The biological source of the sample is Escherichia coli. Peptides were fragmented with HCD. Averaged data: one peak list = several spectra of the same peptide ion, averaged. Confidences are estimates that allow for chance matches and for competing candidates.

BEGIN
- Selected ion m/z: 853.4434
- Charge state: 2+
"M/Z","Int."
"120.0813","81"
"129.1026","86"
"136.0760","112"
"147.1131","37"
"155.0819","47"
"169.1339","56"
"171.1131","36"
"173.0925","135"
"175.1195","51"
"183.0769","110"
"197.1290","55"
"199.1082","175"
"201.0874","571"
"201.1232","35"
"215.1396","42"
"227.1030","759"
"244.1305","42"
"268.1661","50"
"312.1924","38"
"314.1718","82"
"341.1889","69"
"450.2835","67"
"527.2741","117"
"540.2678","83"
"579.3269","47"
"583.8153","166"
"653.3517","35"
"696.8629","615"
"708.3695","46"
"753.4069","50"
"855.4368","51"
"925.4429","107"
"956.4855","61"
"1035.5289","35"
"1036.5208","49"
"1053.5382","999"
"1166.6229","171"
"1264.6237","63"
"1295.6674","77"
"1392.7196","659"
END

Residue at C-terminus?
Residue: lysine (K).

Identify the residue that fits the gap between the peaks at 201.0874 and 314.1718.
The spacing of 113.0844 matches leucine or isoleucine (L/I), whose residue mass is 113.0841.

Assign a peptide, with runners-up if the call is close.
EAIPELPTFEEFRK - very high

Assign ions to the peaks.
120.0813 -> imm. F, 129.1026 -> y1-H2O, 147.1131 -> y1, 171.1131 -> internal PT-CO, 173.0925 -> a2, 183.0769 -> b2-H2O, 199.1082 -> internal PT, 201.0874 -> b2, 227.1030 -> internal PE, 312.1924 -> internal LPT, 314.1718 -> b3, 450.2835 -> y3, 527.2741 -> y8++, 540.2678 -> b5, 579.3269 -> y4, 583.8153 -> y9++, 653.3517 -> b6, 696.8629 -> y11++, 708.3695 -> y5, 753.4069 -> y12++, 855.4368 -> y6, 956.4855 -> y7, 1035.5289 -> y8-H2O, 1036.5208 -> y8-NH3, 1053.5382 -> y8, 1166.6229 -> y9, 1295.6674 -> y10, 1392.7196 -> y11

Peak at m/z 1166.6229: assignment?
m/z 1166.6229 is y9: the last 9 residues (LPTFEEFRK), charge 1+.

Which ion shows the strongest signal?
At m/z 1053.5382: y8, corresponding to the last 8 residues (PTFEEFRK), charge 1+.

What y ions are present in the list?
y1, y3, y4, y5, y6, y7, y8, y9, y10, y11 and y12.